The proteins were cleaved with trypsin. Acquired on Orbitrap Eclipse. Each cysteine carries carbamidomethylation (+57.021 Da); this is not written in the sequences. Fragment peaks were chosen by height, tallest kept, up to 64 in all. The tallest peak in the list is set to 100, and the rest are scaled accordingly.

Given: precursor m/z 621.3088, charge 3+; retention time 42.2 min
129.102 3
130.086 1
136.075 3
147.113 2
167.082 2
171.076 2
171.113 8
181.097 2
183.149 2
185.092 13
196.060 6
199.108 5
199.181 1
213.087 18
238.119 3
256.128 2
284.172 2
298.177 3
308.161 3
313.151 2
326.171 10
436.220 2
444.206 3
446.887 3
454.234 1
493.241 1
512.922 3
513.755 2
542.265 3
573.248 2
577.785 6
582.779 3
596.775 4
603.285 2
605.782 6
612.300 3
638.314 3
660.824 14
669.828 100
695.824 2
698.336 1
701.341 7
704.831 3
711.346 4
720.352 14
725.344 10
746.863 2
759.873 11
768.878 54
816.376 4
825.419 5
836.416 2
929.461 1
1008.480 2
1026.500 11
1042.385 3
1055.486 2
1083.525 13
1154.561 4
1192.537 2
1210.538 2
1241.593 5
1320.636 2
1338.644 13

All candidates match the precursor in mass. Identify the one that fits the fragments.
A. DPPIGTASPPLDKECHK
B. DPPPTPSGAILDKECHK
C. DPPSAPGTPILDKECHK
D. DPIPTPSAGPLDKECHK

DPIPTPSAGPLDKECHK, listed as D. The counts of b and y ions that match are 13 for A, 9 for B, 9 for C and 20 for D.

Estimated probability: 0.99
Annotation:
mz,ion
669.83,y12²⁺
768.88,y14²⁺
213.09,b2
660.82,y12-H2O²⁺
720.35,y13²⁺
185.09,a2
1338.64,y12
1083.53,y9
759.87,y14-H2O²⁺
1026.50,y8
326.17,b3
171.11,PT-CO internal
701.34,y5
577.79,y10²⁺
199.11,PT internal
1241.59,y11
825.42,y15²⁺
1154.56,y10
711.35,y13-H2O²⁺
444.21,y3
238.12,PSA-H2O internal
612.30,y11-H2O²⁺
512.92,y14³⁺
129.10,y1-H2O
542.27,y9²⁺
308.16,b3-H2O
298.18,a3
573.25,y4
147.11,y1
513.76,y8²⁺
284.17,y2
836.42,b9
313.15,PSAG internal
181.10,PT-H2O internal
256.13,PSA internal
1320.64,y12-H2O
454.23,PTPSA internal
130.09,y1-NH3